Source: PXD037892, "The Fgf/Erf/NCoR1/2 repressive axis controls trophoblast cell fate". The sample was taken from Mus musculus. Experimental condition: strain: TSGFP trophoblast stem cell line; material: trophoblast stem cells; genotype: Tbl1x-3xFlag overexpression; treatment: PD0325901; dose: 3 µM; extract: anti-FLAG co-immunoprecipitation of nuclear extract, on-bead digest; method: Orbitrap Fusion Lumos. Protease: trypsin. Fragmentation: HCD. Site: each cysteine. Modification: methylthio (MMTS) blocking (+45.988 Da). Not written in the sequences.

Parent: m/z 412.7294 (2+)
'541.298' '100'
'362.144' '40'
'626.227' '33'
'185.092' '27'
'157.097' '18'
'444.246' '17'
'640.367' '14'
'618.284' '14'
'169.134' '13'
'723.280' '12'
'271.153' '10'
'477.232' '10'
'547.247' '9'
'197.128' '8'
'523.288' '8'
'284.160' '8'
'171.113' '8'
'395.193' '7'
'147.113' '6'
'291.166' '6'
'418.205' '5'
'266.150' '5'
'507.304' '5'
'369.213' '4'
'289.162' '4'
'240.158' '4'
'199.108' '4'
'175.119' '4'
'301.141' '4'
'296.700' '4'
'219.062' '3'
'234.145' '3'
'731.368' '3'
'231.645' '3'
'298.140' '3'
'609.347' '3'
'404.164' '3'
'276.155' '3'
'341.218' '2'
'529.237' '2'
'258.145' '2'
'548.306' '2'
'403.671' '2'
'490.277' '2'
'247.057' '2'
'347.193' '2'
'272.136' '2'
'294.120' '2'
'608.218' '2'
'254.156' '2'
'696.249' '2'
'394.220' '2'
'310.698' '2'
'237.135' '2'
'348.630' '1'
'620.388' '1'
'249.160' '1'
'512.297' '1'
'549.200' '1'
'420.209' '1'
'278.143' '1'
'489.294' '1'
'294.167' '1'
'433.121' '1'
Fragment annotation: 147.113: y1, 276.155: y2, 347.193: y3, 444.246: y4, 541.298: y5, 271.153: y5^2, 640.367: y6, 369.213: y7^2, 185.092: b2, 284.160: b3, 258.145: y2-18, 523.288: y5-18, 266.150: b3-18, 157.097: a2, 169.134: internal PV-28, 197.128: internal PV, 298.140: internal PAE, 395.193: internal PPAE
First choice: SPVPPAEK
P(correct): 0.99
PTMs: none | Theoretical neutral mass: 823.4440 Da | Residues the ladder does not order: none
Further peaks fit a co-eluting peptide: TPCGEGSK [z=2] - 199.108: b2, 234.145: y2, 291.166: y3, 420.209: y4, 477.232: y5, 626.227: y6, 723.280: y7